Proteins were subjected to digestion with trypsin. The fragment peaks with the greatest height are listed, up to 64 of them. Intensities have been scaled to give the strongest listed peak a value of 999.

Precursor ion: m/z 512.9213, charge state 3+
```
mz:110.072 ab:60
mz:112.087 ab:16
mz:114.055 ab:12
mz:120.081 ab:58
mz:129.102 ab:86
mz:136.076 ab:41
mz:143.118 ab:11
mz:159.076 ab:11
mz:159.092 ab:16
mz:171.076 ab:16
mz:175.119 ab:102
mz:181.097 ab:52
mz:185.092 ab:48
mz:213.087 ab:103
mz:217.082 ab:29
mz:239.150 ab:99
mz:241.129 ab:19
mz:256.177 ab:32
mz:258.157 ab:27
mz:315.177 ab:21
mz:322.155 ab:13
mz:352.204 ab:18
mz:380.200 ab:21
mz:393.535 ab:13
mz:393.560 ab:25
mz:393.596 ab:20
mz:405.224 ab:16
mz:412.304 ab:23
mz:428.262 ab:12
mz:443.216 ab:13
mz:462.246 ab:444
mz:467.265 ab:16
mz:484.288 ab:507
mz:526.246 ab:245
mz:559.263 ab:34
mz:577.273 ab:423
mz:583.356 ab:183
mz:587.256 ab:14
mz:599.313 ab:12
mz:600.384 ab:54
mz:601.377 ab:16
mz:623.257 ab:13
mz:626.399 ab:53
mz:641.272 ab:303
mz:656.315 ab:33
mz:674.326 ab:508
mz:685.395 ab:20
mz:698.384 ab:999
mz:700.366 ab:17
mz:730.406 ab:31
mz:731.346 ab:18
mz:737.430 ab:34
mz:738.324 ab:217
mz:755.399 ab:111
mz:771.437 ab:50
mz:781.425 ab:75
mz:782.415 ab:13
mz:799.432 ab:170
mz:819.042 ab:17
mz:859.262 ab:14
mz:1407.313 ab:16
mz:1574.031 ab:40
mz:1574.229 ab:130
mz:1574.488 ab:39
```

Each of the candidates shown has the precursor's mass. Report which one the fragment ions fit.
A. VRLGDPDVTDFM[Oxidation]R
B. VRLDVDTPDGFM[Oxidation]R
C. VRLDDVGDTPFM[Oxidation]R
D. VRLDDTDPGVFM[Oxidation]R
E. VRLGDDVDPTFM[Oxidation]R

B, which is VRLDVDTPDGFM[Oxidation]R.

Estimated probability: 0.99
Marked peaks: imm. R-NH3 at 112.087, b2-NH3++ at 120.081, y1 at 175.119, internal PD-CO at 185.092, internal PD at 213.087, internal DT at 217.082, b2-NH3 at 239.150, b2 at 256.177, y2-CH4SO at 258.157, y2 at 322.155, y3-CH4SO at 405.224, internal LDVD at 443.216, y4-CH4SO at 462.246, b4-NH3 at 467.265, b4 at 484.288, y4 at 526.246, y5-CH4SO at 577.273, b5 at 583.356, y5-H2O at 623.257, y5 at 641.272, y6-CH4SO at 674.326, b6 at 698.384, y6 at 738.324, a7 at 771.437, b7-H2O at 781.425, b7 at 799.432